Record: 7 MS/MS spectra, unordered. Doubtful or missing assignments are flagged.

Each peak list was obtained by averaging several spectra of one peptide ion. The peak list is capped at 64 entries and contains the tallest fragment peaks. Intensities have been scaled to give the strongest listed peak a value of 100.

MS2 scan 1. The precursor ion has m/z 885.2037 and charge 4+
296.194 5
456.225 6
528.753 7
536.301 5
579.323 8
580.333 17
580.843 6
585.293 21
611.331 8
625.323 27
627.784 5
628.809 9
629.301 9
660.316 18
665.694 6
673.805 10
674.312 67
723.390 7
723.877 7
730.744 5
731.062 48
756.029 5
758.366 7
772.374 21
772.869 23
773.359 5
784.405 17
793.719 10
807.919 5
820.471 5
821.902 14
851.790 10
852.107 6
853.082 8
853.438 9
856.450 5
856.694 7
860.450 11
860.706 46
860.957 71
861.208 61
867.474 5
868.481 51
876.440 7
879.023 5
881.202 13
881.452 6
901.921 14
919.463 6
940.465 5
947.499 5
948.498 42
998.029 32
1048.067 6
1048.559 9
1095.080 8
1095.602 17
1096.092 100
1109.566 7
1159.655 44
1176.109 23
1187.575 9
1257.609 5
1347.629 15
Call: [+144.1021]-QK[+144.1021]STSS[+79.9663]SLC[+57.0215]PVVC[+57.0215]PTAGHIPTPDK[+144.1021]EGK[+144.1021] (40%); alternatively [+144.1021]-QK[+144.1021]STSSS[+79.9663]LC[+57.0215]PVVC[+57.0215]PTAGHIPTPDK[+144.1021]EGK[+144.1021] (30%); alternatively [+144.1021]-QK[+144.1021]S[+79.9663]TSSSLC[+57.0215]PVVC[+57.0215]PTAGHIPTPDK[+144.1021]EGK[+144.1021] (10%); alternatively [+144.1021]-QK[+144.1021]STS[+79.9663]SSLC[+57.0215]PVVC[+57.0215]PTAGHIPTPDK[+144.1021]EGK[+144.1021] (10%)
The doubt is over which residue is modified.
Fragment assignments (first sequence):
296.194 int. PVV
456.225 int. C[+57.0215]PVV
528.753 b7-H2O^2
579.323 y14^3
580.333 y8^2
580.843 y8^2 13C
585.293 b8-H2O^2
625.323 b9-H3PO4^2
665.694 y16^3
674.312 b9^2
723.390 b11-H3PO4^2
731.062 y18^3
756.029 b18^3
772.374 b11^2
772.869 b11^2 13C
773.359 b11^2 13C2
784.405 y19^3
793.719 b19^3
820.471 b5
821.902 b12^2
860.706 parent-H3PO4^4
860.957 parent-H3PO4^4 13C
861.208 parent-H3PO4^4 13C2
868.481 y14^2
901.921 b13^2
948.498 y15^2
998.029 y16^2
1096.092 y18^2
1159.655 y8
1176.109 y19^2
1187.575 b8
1347.629 b9

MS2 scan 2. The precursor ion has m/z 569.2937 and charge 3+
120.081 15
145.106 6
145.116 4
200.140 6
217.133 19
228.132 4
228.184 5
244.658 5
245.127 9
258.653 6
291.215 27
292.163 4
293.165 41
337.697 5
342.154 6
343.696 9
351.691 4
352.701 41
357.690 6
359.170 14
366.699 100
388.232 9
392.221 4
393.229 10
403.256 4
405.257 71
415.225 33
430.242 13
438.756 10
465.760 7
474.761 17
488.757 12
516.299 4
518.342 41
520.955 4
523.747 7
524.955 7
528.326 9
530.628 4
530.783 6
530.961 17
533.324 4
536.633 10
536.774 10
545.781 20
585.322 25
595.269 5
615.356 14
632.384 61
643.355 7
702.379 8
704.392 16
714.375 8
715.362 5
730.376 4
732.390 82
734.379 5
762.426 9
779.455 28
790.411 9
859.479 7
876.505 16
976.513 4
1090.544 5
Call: [+144.1021]-RQSS[+79.9663]FPFNLNK[+144.1021] (99%)
PTMs: an iTRAQ 4-plex tag on the N-terminus, phosphorylation on S4 and an iTRAQ 4-plex tag on K11; Formula: C68[13C]6H117N20[15N]2O22P; Calculated mass: 1704.8592 Da
Fragment assignments:
120.081 F immonium
145.106 tag ion
200.140 int. NL-CO
217.133 int. FP-CO
228.132 int. NL
245.127 int. FP
258.653 b3^2
291.215 y1
293.165 b4-H3PO4^2
342.154 b4^2
359.170 int. PFN
366.699 b5-H3PO4^2
388.232 y2-NH3
405.257 y2
415.225 b6-H3PO4^2
430.242 y6-NH3^2
438.756 y6^2
488.757 b7-H3PO4^2
516.299 b3
518.342 y3
536.633 parent-H3PO4^3
545.781 b8-H3PO4^2
585.322 b4-H3PO4
615.356 y4-NH3
632.384 y4
732.390 b5-H3PO4
762.426 y5-NH3
779.455 y5
859.479 y6-NH3
876.505 y6
976.513 b7-H3PO4
1090.544 b8-H3PO4

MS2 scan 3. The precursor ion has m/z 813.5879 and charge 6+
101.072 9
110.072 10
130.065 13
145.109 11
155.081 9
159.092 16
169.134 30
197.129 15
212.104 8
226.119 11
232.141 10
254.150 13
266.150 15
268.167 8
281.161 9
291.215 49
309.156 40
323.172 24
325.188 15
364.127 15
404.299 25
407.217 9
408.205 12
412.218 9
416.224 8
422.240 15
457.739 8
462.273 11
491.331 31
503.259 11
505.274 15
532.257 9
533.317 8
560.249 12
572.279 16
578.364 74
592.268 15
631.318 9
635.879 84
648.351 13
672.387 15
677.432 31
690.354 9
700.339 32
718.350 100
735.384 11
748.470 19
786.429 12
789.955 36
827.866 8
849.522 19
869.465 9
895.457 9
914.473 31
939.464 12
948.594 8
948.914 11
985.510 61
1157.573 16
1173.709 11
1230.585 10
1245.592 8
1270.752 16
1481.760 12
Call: [+144.1021]-SPSSSQPVAPVS[+79.9663]PVWSPGVAPAQRPAFSTSNPPNPPQVTAVSSIK[+144.1021] (50%); alternatively [+144.1021]-SPSSSQPVAPVSPVWS[+79.9663]PGVAPAQRPAFSTSNPPNPPQVTAVSSIK[+144.1021] (25%); alternatively [+144.1021]-SPSSSQPVAPVSPVWSPGVAPAQRPAFS[+79.9663]TSNPPNPPQVTAVSSIK[+144.1021] (10%)
The doubt is over which residue is modified.
Fragment assignments (first sequence):
101.072 Q immonium
145.109 tag ion
155.081 int. PG
159.092 W immonium
169.134 int. PV-CO
197.129 int. PV
212.104 int. NP
226.119 int. QP
232.141 b1
254.150 int. PGV
268.167 int. PVA
291.215 y1
309.156 int. NPP
323.172 int. PPQ
325.188 int. QPV
364.127 int. PVS[+79.9663]
404.299 y2
412.218 int. SQPV
416.224 b3
422.240 int. PPQV
491.331 y3
503.259 b4
560.249 int. PVS[+79.9663]PV
572.279 b5-H2O
578.364 y4
631.318 int. PPNPPQ
635.879 y11^2
677.432 y5
690.354 a6
700.339 b6-H2O
718.350 b6
748.470 y6
789.955 y14^2
849.522 y7
914.473 b8
948.594 y8
985.510 b9
1270.752 y11

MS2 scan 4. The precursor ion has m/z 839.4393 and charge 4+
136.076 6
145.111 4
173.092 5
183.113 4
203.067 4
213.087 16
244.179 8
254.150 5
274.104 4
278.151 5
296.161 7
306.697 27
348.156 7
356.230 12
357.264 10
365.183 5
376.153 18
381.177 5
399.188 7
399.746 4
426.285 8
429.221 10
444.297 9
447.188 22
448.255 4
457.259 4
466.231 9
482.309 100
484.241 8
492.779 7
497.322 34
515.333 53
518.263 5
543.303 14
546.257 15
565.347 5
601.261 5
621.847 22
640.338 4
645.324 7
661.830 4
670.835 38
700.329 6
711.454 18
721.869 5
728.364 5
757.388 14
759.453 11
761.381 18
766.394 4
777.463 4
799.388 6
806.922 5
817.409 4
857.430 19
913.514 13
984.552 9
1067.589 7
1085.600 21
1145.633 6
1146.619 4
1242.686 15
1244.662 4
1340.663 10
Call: [+144.1021]-VISAPVSDATPDYAVVTALPPTSTPPT[+79.9663]PPLR (90%)
PTMs: an iTRAQ 4-plex tag on the N-terminus and phosphorylation on T27; Formula: C146[13C]3H241N35[15N]O49P; Calculated mass: 3353.7282 Da
Fragment assignments:
136.076 Y immonium
145.111 tag ion
173.092 int. AT
203.067 int. SD
213.087 int. PD
244.179 b1
274.104 int. SDA
278.151 int. PPT-H2O
296.161 int. PPT
357.264 b2
376.153 int. PDY
399.188 int. PVSD
426.285 b3-H2O
429.221 y7^2
444.297 b3
447.188 int. PDYA
482.309 y4
484.241 int. PPTST
497.322 b4-H2O
515.333 b4
546.257 int. PDYAV
565.347 y5-H3PO4
621.847 y12-H3PO4^2
645.324 int. PDYAVV
661.830 y12-H2O^2
670.835 y12^2
711.454 b6
759.453 y7-H3PO4
857.430 y7
913.514 b8
984.552 b9
1067.589 b10-H2O
1085.600 b10
1145.633 y11-H3PO4
1146.619 y11-H3PO4 13C
1242.686 y12-H3PO4
1340.663 y12

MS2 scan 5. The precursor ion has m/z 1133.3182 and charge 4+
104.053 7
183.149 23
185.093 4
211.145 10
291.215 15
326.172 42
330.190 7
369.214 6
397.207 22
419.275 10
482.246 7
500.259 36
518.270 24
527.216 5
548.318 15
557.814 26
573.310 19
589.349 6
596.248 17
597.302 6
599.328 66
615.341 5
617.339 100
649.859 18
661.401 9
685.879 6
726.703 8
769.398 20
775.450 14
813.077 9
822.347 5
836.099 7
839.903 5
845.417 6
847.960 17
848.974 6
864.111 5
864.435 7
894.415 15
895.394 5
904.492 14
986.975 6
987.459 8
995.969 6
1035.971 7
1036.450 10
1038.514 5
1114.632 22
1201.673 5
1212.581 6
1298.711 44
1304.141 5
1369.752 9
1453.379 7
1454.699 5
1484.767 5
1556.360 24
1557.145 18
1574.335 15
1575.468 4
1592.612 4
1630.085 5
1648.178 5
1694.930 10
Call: [+144.1021]-GQSTVPPC[+57.0215]TAS[+79.9663]PEPVK[+144.1021]AAEQMSTLPIDAPSPLENLEQK[+144.1021] (75%); alternatively [+144.1021]-GQSTVPPC[+57.0215]T[+79.9663]ASPEPVK[+144.1021]AAEQMSTLPIDAPSPLENLEQK[+144.1021] (10%)
The doubt is over which residue is modified.
Fragment assignments (first sequence):
104.053 M immonium
183.149 int. LP-CO
185.093 int. PS
211.145 int. LP
291.215 y1
326.172 int. EPV
330.190 b2
397.207 int. PIDA
419.275 y2
500.259 b4-H2O
518.270 b4
548.318 y3
557.814 y8^2
589.349 a5
599.328 b5-H2O
617.339 b5
649.859 y10^2
661.401 y4
775.450 y5
847.960 y14^2
904.492 y6
1038.514 b17^2
1114.632 y8
1201.673 y9
1212.581 b11-H3PO4
1298.711 y10
1369.752 y11
1484.767 y12
1694.930 y14

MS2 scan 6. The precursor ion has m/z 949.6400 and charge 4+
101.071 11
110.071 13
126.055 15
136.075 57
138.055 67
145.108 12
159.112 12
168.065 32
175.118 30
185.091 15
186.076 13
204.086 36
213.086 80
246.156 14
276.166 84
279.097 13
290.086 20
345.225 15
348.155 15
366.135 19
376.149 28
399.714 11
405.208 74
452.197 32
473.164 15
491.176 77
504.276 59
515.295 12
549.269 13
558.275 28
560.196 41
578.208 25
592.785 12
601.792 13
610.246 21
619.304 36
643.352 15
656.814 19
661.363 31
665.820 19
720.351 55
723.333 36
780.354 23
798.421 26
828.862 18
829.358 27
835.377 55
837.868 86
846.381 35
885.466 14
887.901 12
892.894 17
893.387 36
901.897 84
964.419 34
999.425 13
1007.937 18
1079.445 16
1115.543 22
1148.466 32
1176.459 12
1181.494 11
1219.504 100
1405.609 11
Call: [+144.1021]-TVSTQHSTESQDNDQPDYDSVAS[+79.9663]DEDTDVETR (98%)
PTMs: an iTRAQ 4-plex tag on the N-terminus and phosphorylation on S23; Formula: C145[13C]3H228N42[15N]O72P; Calculated mass: 3794.5310 Da
Fragment assignments:
101.071 Q immonium
110.071 H immonium
136.075 Y immonium
145.108 tag ion
175.118 y1
185.091 int. PD-CO
213.086 int. PD
246.156 b1
276.166 y2
279.097 int. DY
345.225 b2
376.149 int. PDY
399.714 b6^2
405.208 y3
473.164 int. QDND
491.176 int. PDYD
504.276 y4
515.295 b4-H2O
549.269 b9-H2O^2
558.275 b9^2
578.208 int. PDYDS
592.785 b10-H2O^2
601.792 b10^2
619.304 y5
643.352 b5-H2O
656.814 b11-H2O^2
661.363 b5
665.820 b11^2
720.351 y6
723.333 b12^2
780.354 b13^2
798.421 b6
828.862 b14-H2O^2
829.358 b14-NH3^2
835.377 y7
837.868 b14^2
892.894 b15-H2O^2
893.387 b15-NH3^2
901.897 b15^2
964.419 y8
999.425 b17-NH3^2
1007.937 b17^2
1079.445 y9
1115.543 b9
1148.466 y10-H3PO4
1181.494 b20-H2O^2
1219.504 y11-H3PO4
1405.609 y13-H3PO4

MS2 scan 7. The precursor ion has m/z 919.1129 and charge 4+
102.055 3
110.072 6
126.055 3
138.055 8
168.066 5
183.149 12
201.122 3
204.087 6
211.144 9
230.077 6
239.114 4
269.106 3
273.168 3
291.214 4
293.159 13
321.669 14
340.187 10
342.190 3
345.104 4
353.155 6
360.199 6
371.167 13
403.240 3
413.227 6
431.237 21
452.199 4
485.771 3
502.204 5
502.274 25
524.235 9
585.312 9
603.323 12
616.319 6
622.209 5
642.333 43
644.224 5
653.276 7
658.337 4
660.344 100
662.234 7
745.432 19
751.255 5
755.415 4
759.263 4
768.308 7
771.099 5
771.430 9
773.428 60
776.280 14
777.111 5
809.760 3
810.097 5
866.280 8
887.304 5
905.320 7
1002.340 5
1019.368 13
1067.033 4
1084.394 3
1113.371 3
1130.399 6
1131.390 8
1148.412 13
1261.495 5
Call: [+144.1021]-GASAATGIPLES[+79.9663]DEDSNDNDNDLENENC[+57.0215]MHTN (75%); alternatively [+144.1021]-GASAATGIPLESDEDS[+79.9663]NDNDNDLENENC[+57.0215]MHTN (10%)
The doubt is over which residue is modified.
Fragment assignments (first sequence):
102.055 E immonium
110.072 H immonium
183.149 int. IP-CO
211.144 int. IP
230.077 int. ND
239.114 int. HT
269.106 int. MH
273.168 b2
340.187 int. PLE
342.190 b3-H2O
345.104 int. DND
353.155 y3-H2O
360.199 b3
371.167 y3
403.240 a4
413.227 b4-H2O
431.237 b4
502.204 y4
502.274 b5
585.312 b6-H2O
603.323 b6
622.209 int. PLES[+79.9663]D
642.333 b7-H2O
644.224 y5-H2O
660.344 b7
662.234 y5
745.432 a8
751.255 int. PLES[+79.9663]DE
755.415 b8-H2O
773.428 b8
776.280 y6
905.320 y7
1002.340 y8-NH3
1019.368 y8
1130.399 y9-H2O
1131.390 y9-NH3
1148.412 y9
1261.495 y10

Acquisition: Taxonomy: Mus musculus. MS2 fragmentation method: HCD.